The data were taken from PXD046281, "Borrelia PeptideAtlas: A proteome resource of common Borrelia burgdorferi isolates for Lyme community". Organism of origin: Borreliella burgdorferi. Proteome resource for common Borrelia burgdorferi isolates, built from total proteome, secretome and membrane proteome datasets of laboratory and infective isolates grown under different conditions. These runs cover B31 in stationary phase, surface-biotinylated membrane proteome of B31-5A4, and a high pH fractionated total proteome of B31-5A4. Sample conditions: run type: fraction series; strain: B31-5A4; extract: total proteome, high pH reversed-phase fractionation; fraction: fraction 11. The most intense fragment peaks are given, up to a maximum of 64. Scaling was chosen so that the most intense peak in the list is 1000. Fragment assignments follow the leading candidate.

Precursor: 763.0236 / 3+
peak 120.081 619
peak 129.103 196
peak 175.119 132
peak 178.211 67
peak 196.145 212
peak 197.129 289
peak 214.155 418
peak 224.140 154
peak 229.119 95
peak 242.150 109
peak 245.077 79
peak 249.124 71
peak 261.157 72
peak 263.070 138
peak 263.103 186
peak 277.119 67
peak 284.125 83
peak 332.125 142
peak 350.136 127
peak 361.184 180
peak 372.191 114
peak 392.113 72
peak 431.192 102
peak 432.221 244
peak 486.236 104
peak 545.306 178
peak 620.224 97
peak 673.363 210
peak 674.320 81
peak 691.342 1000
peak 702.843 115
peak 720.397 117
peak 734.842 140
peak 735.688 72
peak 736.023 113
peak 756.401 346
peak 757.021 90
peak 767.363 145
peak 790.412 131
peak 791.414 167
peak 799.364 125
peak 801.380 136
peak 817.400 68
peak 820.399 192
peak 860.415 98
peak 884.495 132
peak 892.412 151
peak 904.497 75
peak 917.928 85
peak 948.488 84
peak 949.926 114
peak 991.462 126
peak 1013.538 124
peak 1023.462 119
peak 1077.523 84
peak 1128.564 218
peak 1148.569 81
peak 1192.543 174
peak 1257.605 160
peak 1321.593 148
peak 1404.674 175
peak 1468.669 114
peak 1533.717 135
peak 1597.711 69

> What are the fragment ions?
120.081 (imm F); 175.119 (y1); 214.155 (a2); 224.140 (b2-H2O); 229.119 (int. VE); 242.150 (b2); 245.077 (int. ED); 249.124 (int. EF-CO); 261.157 (int. LF); 263.103 (int. FD); 277.119 (int. EF); 332.125 (int. FDS-H2O); 350.136 (int. FDS); 361.184 (y3); 372.191 (b3-NH3); 432.221 (y4); 486.236 (b4-H2O); 545.306 (y5); 673.363 (y6); 702.843 (y12-CH4SO++); 734.842 (y12++); 756.401 (y7-CH4SO); 757.021 (p-H2O+++); 767.363 (y13-CH4SO++); 799.364 (y13++); 801.380 (b7-H2O); 820.399 (y7); 860.415 (y15-CH4SO++); 884.495 (y8-CH4SO); 892.412 (y15++); 917.928 (y16-CH4SO++); 948.488 (y8); 949.926 (y16++); 991.462 (y17-CH4SO++); 1013.538 (y9-CH4SO); 1023.462 (y17++); 1128.564 (y10-CH4SO); 1257.605 (y11-CH4SO); 1404.674 (y12-CH4SO); 1468.669 (y12); 1533.717 (y13-CH4SO); 1597.711 (y13)

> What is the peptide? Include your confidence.
QLFDSVEFEDEKM[Oxidation]QLAGER, 99%

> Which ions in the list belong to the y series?
y1, y3, y4, y5, y6, y7, y8, y12, y13, y15, y16 and y17.

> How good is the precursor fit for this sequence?
Computed m/z 763.0231, giving +0.7 ppm error.